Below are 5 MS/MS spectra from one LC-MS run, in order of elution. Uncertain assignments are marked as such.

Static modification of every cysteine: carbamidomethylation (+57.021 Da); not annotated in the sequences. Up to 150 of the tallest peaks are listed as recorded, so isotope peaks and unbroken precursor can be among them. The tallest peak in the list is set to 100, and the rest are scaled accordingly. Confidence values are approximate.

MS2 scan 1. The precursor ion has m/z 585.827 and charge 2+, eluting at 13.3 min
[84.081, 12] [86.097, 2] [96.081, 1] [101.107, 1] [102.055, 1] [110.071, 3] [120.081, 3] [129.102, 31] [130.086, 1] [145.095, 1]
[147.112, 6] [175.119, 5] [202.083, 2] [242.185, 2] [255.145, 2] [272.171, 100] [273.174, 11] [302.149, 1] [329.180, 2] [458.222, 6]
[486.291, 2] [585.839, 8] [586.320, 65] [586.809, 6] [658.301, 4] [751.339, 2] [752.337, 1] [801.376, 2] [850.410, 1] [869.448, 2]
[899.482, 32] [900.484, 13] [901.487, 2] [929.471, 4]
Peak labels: y2 = 272.171, b8 = 899.482, b8 13C = 900.484, imm K-NH3 = 84.081, y2 13C = 273.174, y1 = 175.119, y8 = 929.471, b2 = 242.185, y7 = 801.376, imm L/I = 86.097, y2-NH3 = 255.145, b8 13C2 = 901.487, imm E = 102.055, a1 = 101.107
Sequence: KIKDAVEDPR
Certainty: 90%
Formula: C50H87N15O17; Intensity explained: 56%; Cleavages seen: 4 of 9; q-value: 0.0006; From protein: Dihydrolipoyllysine-residue succinyltransferase component of 2-oxoglutarate dehydrogenase complex, mitochondrial (100120735, A0A7M7G6E5); Organism: Nasonia vitripennis

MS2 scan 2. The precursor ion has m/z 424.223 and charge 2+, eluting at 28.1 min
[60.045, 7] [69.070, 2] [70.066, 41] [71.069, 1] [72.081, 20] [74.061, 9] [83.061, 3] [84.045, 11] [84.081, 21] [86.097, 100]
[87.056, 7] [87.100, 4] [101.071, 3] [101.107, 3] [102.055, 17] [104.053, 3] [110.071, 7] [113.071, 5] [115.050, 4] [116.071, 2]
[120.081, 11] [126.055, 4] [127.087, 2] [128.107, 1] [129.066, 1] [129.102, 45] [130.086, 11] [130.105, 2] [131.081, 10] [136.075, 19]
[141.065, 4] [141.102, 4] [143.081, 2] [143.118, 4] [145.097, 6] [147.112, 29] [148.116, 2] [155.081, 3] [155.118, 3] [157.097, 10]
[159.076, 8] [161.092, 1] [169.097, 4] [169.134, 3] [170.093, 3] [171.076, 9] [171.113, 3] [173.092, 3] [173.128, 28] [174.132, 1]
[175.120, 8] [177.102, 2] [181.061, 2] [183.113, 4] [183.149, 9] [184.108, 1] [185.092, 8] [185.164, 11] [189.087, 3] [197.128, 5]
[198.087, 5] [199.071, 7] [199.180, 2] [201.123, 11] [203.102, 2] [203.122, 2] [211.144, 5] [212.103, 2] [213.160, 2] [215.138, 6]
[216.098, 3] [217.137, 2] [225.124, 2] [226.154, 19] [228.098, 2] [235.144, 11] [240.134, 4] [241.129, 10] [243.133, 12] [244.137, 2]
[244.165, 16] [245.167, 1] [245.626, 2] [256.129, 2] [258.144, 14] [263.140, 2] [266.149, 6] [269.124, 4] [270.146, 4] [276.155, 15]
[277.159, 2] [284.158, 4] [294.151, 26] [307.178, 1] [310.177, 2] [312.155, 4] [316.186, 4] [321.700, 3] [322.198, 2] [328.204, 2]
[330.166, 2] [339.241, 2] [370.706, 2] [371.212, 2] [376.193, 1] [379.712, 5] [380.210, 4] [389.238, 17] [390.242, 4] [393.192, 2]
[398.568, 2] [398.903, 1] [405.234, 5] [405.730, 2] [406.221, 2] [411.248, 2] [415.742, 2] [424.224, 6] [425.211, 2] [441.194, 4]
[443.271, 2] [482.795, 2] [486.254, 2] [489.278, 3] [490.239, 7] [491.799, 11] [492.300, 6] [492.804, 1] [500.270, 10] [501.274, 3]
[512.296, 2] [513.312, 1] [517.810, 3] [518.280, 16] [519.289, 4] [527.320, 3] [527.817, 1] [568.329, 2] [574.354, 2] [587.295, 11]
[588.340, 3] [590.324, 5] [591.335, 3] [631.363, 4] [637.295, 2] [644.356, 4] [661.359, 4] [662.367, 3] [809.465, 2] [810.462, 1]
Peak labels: imm L/I = 86.097, y1-H2O = 129.102, y1 = 147.112, imm K-NH3 = 84.081, a1 = 102.055, y3 = 389.238, y4 = 518.280, y2 = 276.155, y2-H2O = 258.144, y1-NH3 = 130.086, imm E-H2O = 84.045, y4-H2O = 500.270, imm S = 60.045, b2-H2O = 199.071, prec(2+) = 424.224, b4-H2O = 441.194, y5 = 631.363, imm L/I 13C = 87.100, y3 13C = 390.242, y5(2+) = 316.186, b3-H2O = 312.155, a2 = 189.087, y4-H2O 13C = 501.274, imm K = 101.107, y1-H2O 13C = 130.105, b3 = 330.166, y2 13C = 277.159, y1 13C = 148.116, y5-H2O(2+) = 307.178
Sequence: ESLEIEK
Certainty: 90%
Formula: C36H62N8O15; Intensity explained: 38%; Cleavages seen: 5 of 6

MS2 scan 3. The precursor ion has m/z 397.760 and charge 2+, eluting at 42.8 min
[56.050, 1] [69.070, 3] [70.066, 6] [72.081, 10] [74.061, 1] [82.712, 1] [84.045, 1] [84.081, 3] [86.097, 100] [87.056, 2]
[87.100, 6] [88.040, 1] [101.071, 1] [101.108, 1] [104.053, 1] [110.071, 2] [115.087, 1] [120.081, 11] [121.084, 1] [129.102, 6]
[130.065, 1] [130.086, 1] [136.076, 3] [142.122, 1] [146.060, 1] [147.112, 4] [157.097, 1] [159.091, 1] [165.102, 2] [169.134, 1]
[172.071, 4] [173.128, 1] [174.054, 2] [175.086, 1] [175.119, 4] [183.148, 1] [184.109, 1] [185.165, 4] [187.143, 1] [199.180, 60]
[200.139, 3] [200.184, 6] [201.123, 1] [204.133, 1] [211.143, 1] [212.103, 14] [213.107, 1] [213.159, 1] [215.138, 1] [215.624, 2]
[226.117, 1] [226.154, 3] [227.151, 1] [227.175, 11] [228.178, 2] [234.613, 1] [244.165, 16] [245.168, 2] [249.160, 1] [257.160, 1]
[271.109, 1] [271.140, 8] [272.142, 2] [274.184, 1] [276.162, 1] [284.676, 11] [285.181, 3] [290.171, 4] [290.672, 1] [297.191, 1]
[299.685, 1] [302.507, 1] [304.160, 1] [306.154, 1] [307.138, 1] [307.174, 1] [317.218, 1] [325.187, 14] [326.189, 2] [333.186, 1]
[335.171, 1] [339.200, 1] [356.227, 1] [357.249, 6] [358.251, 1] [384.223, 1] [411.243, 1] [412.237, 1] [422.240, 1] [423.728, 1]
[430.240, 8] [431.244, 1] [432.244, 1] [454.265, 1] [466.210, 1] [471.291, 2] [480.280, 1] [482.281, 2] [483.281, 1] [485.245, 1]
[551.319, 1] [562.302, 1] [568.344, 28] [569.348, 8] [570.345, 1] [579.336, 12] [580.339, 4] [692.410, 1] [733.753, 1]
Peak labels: imm L/I = 86.097, a2 = 199.180, y5 = 568.344, y2 = 244.165, internal PN = 212.103, internal IPN = 325.187, b2 = 227.175, y5(2+) = 284.676, y5 13C = 569.348, a2 13C = 200.184, imm P = 70.066, imm L/I 13C = 87.100, y3 = 357.249, y1-H2O = 129.102, y1 = 147.112, imm K-NH3 = 84.081, y2-H2O = 226.154, imm N = 87.056, y4 = 471.291, internal IPN 13C = 326.189, y2 13C = 245.168, b2 13C = 228.178, y5-NH3 = 551.319, y1-NH3 = 130.086, internal PN 13C = 213.107, internal PNLP = 422.240, y5-NH3(2+) = 276.162, y3 13C = 358.251, internal IP = 211.143, imm K = 101.108, y4-NH3 = 454.265, internal IP-CO = 183.148, internal PN-CO = 184.109
Sequence: IIPNLPK
Certainty: 85%
Next best: none of these, 15%
Formula: C38H67N9O9; Intensity explained: 71%; Cleavages seen: 5 of 6; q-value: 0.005; From protein: Dipeptidyl peptidase 3 (100117644, A0A7M7H393); Organism: Nasonia vitripennis

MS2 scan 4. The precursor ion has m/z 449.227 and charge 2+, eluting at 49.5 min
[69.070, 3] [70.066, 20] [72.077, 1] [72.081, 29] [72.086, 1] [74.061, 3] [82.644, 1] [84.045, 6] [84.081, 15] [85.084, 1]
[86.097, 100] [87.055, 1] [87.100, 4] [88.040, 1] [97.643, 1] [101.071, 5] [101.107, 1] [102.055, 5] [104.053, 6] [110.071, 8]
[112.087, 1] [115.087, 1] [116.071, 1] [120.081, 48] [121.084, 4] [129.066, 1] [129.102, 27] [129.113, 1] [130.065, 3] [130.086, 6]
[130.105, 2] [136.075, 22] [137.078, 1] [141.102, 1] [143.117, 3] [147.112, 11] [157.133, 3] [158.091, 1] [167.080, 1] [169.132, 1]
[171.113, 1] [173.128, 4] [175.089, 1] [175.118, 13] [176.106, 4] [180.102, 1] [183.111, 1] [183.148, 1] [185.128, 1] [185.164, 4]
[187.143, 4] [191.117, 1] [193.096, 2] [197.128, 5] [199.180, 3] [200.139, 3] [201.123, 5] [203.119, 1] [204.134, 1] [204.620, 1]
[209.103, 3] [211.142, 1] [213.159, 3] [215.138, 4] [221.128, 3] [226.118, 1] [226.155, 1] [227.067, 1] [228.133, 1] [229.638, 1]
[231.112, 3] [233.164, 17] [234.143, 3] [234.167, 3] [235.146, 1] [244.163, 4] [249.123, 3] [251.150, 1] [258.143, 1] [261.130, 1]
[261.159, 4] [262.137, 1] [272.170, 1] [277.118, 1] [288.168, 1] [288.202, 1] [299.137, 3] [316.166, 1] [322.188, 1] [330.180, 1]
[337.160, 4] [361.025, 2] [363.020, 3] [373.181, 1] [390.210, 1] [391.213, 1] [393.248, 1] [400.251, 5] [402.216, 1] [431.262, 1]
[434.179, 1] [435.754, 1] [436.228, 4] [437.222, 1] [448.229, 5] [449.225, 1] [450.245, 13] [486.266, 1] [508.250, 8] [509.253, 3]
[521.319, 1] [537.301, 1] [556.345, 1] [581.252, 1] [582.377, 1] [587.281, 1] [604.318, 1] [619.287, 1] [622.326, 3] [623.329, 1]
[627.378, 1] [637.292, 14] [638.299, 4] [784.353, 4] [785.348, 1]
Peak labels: imm L/I = 86.097, imm F = 120.081, a2 = 233.164, y5 = 637.292, y1 = 175.118, y4 = 508.250, imm E-H2O = 84.045, imm E = 102.055, imm L/I 13C = 87.100, b2 = 261.159, imm F 13C = 121.084, y6 = 784.353, y5 13C = 638.299, internal FE-CO = 249.123, y4 13C = 509.253, a2 13C = 234.167, y1-NH3 = 158.091, internal FE = 277.118, imm R-NH3 = 112.087, prec(2+) = 449.225, imm R = 129.113, y5-H2O = 619.287
Sequence: IFEGFER
Certainty: 45%
Next best: none of these, 55%

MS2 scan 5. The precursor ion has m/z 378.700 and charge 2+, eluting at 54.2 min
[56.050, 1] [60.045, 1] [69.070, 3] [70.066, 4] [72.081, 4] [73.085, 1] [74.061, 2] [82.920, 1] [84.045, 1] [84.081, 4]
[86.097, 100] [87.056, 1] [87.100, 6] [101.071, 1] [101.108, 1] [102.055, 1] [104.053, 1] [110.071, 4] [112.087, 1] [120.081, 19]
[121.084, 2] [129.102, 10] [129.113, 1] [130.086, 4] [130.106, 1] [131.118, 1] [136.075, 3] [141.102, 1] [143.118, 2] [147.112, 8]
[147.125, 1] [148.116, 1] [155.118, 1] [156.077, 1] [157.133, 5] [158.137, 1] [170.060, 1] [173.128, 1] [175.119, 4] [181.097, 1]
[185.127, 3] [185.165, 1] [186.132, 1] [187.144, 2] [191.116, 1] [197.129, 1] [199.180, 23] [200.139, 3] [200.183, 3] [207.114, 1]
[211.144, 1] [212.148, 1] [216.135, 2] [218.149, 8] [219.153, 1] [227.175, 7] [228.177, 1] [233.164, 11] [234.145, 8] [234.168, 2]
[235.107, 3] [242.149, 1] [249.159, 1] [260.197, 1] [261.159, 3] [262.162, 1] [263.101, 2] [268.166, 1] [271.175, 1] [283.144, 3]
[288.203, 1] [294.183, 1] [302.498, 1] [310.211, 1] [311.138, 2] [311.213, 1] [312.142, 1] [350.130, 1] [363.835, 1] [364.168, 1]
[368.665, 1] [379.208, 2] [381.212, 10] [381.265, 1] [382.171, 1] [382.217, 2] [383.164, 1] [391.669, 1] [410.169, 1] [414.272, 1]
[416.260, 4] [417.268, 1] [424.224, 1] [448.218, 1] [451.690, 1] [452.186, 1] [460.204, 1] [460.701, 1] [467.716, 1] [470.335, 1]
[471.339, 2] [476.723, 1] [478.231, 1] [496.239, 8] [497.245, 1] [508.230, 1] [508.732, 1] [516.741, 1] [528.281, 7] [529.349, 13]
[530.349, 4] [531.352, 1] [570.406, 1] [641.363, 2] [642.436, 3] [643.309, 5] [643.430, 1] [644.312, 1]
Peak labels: b4 = 381.212, y1-H2O = 129.102, b5 = 496.239, y1 = 147.112, imm K-NH3 = 84.081, imm V = 72.081, imm P = 70.066, y1-NH3 = 130.086, b4 13C = 382.217, b5 13C = 497.245, y1-H2O 13C = 130.106, b2 = 197.129, imm S = 60.045, imm K = 101.108, y1 13C = 148.116, b5-H2O = 478.231, imm V 13C = 73.085, imm N = 87.056
Sequence: VPSPDNK
Certainty: 35%
Next best: none of these, 65%

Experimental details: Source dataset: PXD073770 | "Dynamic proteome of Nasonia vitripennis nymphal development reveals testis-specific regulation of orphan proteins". Derived from Nasonia vitripennis. Enzyme: trypsin. The measurements were made on Q Exactive HF.